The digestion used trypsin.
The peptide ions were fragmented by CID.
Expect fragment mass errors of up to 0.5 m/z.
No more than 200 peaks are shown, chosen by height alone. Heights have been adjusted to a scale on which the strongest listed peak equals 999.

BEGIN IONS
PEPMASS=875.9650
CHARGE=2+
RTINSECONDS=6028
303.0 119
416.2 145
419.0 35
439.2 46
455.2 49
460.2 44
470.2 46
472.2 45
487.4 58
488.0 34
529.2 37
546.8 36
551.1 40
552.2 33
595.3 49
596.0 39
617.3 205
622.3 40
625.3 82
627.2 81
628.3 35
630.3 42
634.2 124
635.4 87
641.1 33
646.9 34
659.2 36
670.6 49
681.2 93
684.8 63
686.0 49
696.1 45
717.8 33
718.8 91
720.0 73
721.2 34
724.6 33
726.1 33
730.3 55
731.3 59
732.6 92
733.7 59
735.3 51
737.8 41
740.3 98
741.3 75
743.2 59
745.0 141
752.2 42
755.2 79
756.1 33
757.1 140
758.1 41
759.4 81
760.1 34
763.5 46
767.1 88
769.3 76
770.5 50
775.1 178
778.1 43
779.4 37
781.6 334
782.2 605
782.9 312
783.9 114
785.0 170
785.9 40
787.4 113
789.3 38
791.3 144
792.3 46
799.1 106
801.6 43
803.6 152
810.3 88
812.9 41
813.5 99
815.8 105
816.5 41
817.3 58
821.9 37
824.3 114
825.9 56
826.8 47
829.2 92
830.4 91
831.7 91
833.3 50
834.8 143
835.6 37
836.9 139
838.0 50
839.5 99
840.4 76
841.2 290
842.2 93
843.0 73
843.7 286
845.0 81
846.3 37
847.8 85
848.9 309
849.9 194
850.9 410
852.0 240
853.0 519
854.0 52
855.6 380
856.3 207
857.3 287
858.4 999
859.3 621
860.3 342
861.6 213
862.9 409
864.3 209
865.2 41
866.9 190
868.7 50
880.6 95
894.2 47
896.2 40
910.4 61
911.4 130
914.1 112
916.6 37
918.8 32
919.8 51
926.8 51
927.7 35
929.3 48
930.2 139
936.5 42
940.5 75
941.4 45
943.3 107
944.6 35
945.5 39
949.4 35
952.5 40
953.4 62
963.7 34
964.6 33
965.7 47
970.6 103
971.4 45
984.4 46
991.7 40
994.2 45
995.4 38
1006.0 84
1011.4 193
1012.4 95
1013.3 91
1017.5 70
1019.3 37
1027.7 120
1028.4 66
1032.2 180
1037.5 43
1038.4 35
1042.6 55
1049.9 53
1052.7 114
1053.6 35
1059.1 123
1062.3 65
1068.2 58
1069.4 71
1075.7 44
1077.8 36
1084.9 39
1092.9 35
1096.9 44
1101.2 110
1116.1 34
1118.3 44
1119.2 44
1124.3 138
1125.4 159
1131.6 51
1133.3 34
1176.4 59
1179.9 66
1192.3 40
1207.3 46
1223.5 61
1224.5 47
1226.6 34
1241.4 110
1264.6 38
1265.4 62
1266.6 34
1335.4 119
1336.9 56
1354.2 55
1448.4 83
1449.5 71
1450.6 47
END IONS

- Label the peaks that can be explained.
  y3 +GAR = 303.0, y4 +L = 416.2, y5 +A = 487.4, y6 +F = 634.2, y7 +F = 781.6, y8 +E = 910.4, y9 +T = 1011.4, y10 +I = 1124.3, y11 +V = 1223.5, y14²⁺ +PLE = 782.2, b6 = 627.2, b7 +I = 740.3, b8 +T = 841.2, b9 +E = 970.6, b11 +FF = 1264.6, y6-NH3 = 617.3, b9-H2O = 952.5, prec-H2O²⁺ = 866.9, b6 iso1 = 628.3, b8 iso1 = 842.2, y9 iso1 = 1012.4, y11 iso1 = 1224.5

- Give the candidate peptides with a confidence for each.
  GMPLEVITEFFALGAR (99%)

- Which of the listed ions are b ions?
  b6, b7, b8, b9 and b11.